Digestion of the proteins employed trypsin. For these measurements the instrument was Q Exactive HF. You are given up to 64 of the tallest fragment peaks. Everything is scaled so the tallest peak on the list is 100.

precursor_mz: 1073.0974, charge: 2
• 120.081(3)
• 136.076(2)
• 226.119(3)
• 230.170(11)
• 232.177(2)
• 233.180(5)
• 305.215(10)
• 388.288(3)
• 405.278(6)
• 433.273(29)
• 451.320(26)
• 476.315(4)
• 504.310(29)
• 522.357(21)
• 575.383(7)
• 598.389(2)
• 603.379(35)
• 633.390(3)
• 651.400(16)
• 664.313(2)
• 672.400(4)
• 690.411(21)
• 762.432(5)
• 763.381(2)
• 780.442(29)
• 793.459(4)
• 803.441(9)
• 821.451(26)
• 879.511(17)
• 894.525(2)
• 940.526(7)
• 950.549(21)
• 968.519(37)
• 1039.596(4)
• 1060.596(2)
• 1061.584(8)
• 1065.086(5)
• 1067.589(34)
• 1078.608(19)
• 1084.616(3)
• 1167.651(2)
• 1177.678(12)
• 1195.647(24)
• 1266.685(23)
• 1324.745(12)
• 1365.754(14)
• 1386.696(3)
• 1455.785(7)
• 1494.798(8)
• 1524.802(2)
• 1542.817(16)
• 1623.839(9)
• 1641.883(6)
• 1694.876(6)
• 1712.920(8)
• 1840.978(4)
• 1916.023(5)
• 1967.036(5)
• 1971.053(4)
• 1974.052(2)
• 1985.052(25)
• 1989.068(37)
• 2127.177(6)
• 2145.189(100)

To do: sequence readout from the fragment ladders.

The precursor has m/z 1073.0974 and charge 2+, which gives a neutral mass of 2144.180 Da.

From a start of water plus a proton (19.018), the y ions read from the C-terminal end:
y1 451.320: +432.302 = K(+304.21)
y2 522.357: +71.037 = A
y3 651.400: +129.043 = E
y4 780.442: +129.042 = E
y5 879.511: +99.069 = V
y6 950.549: +71.038 = A
y7 1078.608: +128.059 = Q
y8 1177.678: +99.070 = V
y9 1324.745: +147.067 = F
y10 1455.785: +131.040 = M
y11 1542.817: +87.032 = S
y12 1641.883: +99.066 = V
y13 1712.920: +71.037 = A
Interval from the last y ion to the full peptide (MH+): 432.27 = Q with the terminal +304.21

Here is the b series, read from the N-terminus and starting from a proton (1.007):
b1 433.273: +432.266 = Q with the terminal +304.21
b2 504.310: +71.037 = A
b3 603.379: +99.069 = V
b4 690.411: +87.032 = S
b5 821.451: +131.040 = M
b6 968.519: +147.068 = F
b7 1067.589: +99.070 = V
b8 1195.647: +128.058 = Q
b9 1266.685: +71.038 = A
b10 1365.754: +99.069 = V
b11 1494.798: +129.044 = E
b12 1623.839: +129.041 = E
b13 1694.876: +71.037 = A
The gap from the last b ion to the whole peptide (MH+, less water) is 432.30, which corresponds to K(+304.21)

The assignment is [TMTpro]-QAVSMFVQAVEEAK[TMTpro], and calculation gives its mass as 2144.180 Da.

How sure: confident, 99%
Peak annotations: immonium F = 120.081, whole tag = 305.215, a1 = 405.278, b1 = 433.273, y1 = 451.320, a2 = 476.315, b2 = 504.310, y2 = 522.357, a3 = 575.383, b3 = 603.379, y3-H2O = 633.390, y3 = 651.400, b4-H2O = 672.400, b4 = 690.411, y4-H2O = 762.432, y4 = 780.442, a5 = 793.459, b5-H2O = 803.441, b5 = 821.451, y5 = 879.511, a6 = 940.526, y6 = 950.549, b6 = 968.519, a7 = 1039.596, y7-H2O = 1060.596, y7-NH3 = 1061.584, b7 = 1067.589, y7 = 1078.608, a8 = 1167.651, y8 = 1177.678, b8 = 1195.647, b9 = 1266.685, y9 = 1324.745, b10 = 1365.754, y10 = 1455.785, b11 = 1494.798, y11-H2O = 1524.802, y11 = 1542.817, b12 = 1623.839, y12 = 1641.883, b13 = 1694.876, y13 = 1712.920, p = 2145.189